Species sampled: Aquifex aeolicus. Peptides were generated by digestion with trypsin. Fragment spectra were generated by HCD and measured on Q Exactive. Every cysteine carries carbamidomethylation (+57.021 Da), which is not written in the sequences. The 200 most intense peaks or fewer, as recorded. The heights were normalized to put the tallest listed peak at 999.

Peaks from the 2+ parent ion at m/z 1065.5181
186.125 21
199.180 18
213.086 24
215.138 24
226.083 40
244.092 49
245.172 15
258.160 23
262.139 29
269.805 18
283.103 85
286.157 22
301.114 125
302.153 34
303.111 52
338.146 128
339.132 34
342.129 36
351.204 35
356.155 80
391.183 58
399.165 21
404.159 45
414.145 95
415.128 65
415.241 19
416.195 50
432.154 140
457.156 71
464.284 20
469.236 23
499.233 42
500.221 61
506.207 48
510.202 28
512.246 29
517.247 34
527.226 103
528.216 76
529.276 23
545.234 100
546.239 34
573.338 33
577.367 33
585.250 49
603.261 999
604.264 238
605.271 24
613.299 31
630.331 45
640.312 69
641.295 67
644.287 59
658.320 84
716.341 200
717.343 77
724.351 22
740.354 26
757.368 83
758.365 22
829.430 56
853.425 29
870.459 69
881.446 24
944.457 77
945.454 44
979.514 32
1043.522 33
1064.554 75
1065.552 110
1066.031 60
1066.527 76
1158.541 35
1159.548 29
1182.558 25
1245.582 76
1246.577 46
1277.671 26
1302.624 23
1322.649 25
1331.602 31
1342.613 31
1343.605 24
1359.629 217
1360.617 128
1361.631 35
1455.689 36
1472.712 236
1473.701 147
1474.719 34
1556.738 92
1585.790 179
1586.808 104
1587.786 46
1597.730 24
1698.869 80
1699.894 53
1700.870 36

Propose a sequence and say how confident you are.
ENGMIIINSDVDIIPDEDK (confidence 99%)

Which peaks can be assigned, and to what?
y2 262.14, y3 391.18, y4 506.21, y5 603.26, y6 716.34, y7 829.43, y8 944.46, y9 1043.52, y10 1158.54, y11 1245.58, y12 1359.63, y13 1472.71, y14 1585.79, y15 1698.87, b2 244.09, b3 301.11, b4 432.15, b5 545.23, b6 658.32, y5-18 585.25, y12-17 1342.61, y13-17 1455.69, b2-18 226.08, b3-18 283.10, b4-18 414.15, b4-17 415.13, b5-18 527.23, b5-17 528.22, b6-18 640.31, b6-17 641.30, a4 404.16, int. PD 213.09, int. GMI 302.15, int. NGM 303.11, int. PDE 342.13, int. NGMI 416.20, int. PDED 457.16, b5 iso1 546.24, y5 iso1 604.26, y5 iso2 605.27, y6 iso1 717.34, y8 iso1 945.45, y10 iso1 1159.55, y11 iso1 1246.58, y12-17 iso1 1343.61